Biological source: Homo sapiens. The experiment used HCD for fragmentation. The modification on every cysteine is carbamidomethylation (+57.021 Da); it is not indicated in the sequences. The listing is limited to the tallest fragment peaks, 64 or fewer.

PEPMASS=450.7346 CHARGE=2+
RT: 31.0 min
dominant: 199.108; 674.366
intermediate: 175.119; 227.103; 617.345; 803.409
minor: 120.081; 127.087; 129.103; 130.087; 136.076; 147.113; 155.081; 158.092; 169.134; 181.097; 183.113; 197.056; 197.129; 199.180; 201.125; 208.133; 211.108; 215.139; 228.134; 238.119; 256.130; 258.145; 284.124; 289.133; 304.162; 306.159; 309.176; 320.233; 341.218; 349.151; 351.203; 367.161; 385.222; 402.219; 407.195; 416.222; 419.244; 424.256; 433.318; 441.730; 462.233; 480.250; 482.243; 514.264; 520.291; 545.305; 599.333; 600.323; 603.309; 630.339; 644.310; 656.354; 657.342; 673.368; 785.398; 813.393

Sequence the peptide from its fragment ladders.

In neutral form, the 2+ precursor at m/z 450.7346 has a mass of 899.455 Da.

In the y series, reading runs from the C-terminus and begins at water plus a proton (19.018):
y1 175.119: +156.101 = R
y2 306.159: +131.040 = M
y3 419.244: +113.085 = L/I
y4 520.291: +101.047 = T
y5 617.345: +97.054 = P
y6 674.366: +57.021 = G
y7 803.409: +129.043 = E
Remainder from the last y ion to MH+: 97.05 = P

b fragments, read from the N-terminus, starting with one proton (1.007):
b2 227.103: +226.096 = a mass that would fit E + P
b3 284.124: +57.021 = G

It matches PEGPTLMR, which is 899.453 Da by calculation. Note that the steps do not separate L from I.

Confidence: firm, 99%
Peak annotations: 175.119 -> y1 | 306.159 -> y2 | 419.244 -> y3 | 520.291 -> y4 | 617.345 -> y5 | 309.176 -> y5^2+ | 674.366 -> y6 | 803.409 -> y7 | 227.103 -> b2 | 284.124 -> b3 | 158.092 -> y1-NH3 | 289.133 -> y2-NH3 | 402.219 -> y3-NH3 | 599.333 -> y5-H2O | 600.323 -> y5-NH3 | 656.354 -> y6-H2O | 657.342 -> y6-NH3 | 785.398 -> y7-H2O | 199.108 -> a2 | 256.130 -> a3 | 441.730 -> precursor-H2O^2+ | 127.087 -> internal-GP-CO | 155.081 -> internal-GP | 197.129 -> internal-TL-H2O | 215.139 -> internal-TL